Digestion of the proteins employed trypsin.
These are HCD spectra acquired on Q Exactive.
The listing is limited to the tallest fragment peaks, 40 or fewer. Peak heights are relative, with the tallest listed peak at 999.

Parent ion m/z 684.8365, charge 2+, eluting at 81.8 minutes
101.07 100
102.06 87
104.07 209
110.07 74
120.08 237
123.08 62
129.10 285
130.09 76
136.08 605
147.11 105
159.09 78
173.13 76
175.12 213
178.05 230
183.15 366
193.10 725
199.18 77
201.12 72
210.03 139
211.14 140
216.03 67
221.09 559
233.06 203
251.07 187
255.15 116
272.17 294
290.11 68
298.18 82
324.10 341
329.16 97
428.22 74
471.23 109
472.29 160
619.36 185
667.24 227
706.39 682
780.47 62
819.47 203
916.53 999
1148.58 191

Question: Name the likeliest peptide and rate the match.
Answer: GYCEPISFTVPR
Match confidence: 0.99

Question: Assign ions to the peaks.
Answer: 916.53 is y8 | 193.10 is a2 | 706.39 is y6 | 136.08 is Imm-Y | 221.09 is b2 | 183.15 is int(PI-CO) | 324.10 is b3 | 272.17 is y2 | 120.08 is Imm-F | 175.12 is y1 | 233.06 is int(CE) | 819.47 is y7 | 1148.58 is y10 | 619.36 is y5 | 472.29 is y4 | 211.14 is int(PI) | 255.15 is y2-NH3 | 102.06 is Imm-E | 298.18 is int(PIS) | 173.13 is int(IS-CO) | 201.12 is int(IS)

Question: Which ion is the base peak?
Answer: At m/z 916.53: y8, corresponding to the last 8 residues (PISFTVPR), charge 1+.

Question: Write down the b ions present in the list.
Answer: b2 and b3.

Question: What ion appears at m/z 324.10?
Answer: The ion b3 gives the peak at m/z 324.10; it corresponds to the first 3 residues (GYC), charge 1+.

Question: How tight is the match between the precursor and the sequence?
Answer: The deviation from the calculated m/z of 684.8345 is +3.0 ppm.